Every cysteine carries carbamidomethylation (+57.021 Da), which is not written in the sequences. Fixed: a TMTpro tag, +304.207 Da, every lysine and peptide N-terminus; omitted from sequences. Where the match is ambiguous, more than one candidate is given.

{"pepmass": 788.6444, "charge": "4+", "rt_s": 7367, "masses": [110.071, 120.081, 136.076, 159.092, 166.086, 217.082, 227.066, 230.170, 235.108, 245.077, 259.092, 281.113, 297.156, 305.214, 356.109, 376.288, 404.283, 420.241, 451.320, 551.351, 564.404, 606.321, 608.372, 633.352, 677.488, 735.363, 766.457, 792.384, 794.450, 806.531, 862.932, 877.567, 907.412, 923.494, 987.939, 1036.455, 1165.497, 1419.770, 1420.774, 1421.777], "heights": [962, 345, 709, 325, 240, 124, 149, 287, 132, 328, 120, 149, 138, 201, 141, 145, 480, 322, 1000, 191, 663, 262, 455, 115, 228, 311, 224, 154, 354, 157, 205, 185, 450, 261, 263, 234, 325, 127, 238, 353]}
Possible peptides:
* DWEGDEEMELAHVEHYAELLK [high, 99%]
Calculated mass: 3150.5465 Da | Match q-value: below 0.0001 | Precursor neutral mass: 3150.548 Da
Annotated peaks: 451.320 (y1) | 564.404 (y2) | 677.488 (y3) | 806.531 (y4) | 877.567 (y5) | 420.241 (b1) | 606.321 (b2) | 735.363 (b3) | 792.384 (b4) | 907.412 (b5) | 1036.455 (b6) | 1165.497 (b7) | 987.939 (b14 2+) | 217.082 (int(DE-CO)) | 227.066 (int(DE-H2O)) | 235.108 (int(YA)) | 245.077 (int(DE)) | 259.092 (int(EE)) | 110.071 (immonium H) | 136.076 (immonium Y) | 159.092 (immonium W) | 305.214 (tag ion)

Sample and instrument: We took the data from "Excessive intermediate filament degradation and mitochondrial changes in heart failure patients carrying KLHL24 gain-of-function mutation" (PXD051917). This one is from Homo sapiens. Proteins were proteolysed with trypsin. Data were collected with HCD fragmentation on Orbitrap Exploris 480.